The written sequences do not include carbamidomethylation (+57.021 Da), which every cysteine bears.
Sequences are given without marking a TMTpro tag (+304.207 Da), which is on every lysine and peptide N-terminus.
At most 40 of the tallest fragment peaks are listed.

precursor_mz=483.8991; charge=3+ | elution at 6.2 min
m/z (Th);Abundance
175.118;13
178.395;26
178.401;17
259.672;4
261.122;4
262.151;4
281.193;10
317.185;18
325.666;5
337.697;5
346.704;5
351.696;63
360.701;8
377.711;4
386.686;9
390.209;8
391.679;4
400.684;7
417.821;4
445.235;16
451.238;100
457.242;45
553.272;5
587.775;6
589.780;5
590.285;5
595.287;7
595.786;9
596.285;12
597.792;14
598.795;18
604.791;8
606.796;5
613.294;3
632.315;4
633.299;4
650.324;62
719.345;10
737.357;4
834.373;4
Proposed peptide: GRDS(+79.97)PYQSR
Match confidence: 0.99
Molecular formula: C51[13C]7H94N17[15N]2O22P | Cleavages seen: 7 of 8 | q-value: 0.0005 | Protein's organism: Homo sapiens | Neutral mass: 1448.675 Da | Residues the ladder does not order: G1-R2
Ions assigned: 175.12 y1, 262.15 y2, 390.21 y3, 553.27 y4, 650.32 y5, 325.67 y5^2, 259.67 b2^2, 317.19 b3^2, 400.68 b4^2, 632.32 y5-18, 633.30 y5-17, 719.35 y6-98, 834.37 y7-98, 351.70 b4-98^2, 391.68 b4-18^2, 451.24 parent-98^3, 261.12 internal PY

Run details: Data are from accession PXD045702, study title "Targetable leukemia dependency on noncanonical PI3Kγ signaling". The sample under study is from Homo sapiens. The sample: extract: phosphopeptide enrichment (Fe-NTA). The peptides come from proteins digested with trypsin. Data were collected with HCD fragmentation on Orbitrap Fusion Lumos.